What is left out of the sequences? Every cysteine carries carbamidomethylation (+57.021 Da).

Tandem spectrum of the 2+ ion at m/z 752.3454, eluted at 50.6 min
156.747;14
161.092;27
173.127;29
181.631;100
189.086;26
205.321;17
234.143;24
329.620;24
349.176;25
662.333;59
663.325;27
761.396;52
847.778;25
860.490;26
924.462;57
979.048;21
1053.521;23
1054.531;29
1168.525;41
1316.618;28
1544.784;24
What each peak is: 662.333: y(6), 924.462: y(8), 761.396: y(7), 1168.525: y(10), 1054.531: y(9) 13C, 161.092: a(2), 189.086: b(2), 349.176: y(3), 234.143: y(2), 1053.521: y(9)
Peptide call: TSFDEYVAELDSK, probability 99%
Calculated monoisotopic mass: 1502.6777 Da | Explained intensity: 52% | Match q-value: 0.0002 | Protein: V-type proton ATPase subunit H (VMA13, P41807) | Order taken from the database: T1-S2, A8-L10, S12-K13

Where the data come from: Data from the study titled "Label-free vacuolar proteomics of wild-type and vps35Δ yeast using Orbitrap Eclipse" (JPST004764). Source organism: Saccharomyces cerevisiae. Conditions of this sample: strain: BY4741; material: isolated vacuoles; genotype: wild type; time: stationary phase. The protein sample was treated with trypsin for digestion. Acquisition details: instrument Orbitrap Eclipse, fragmentation HCD.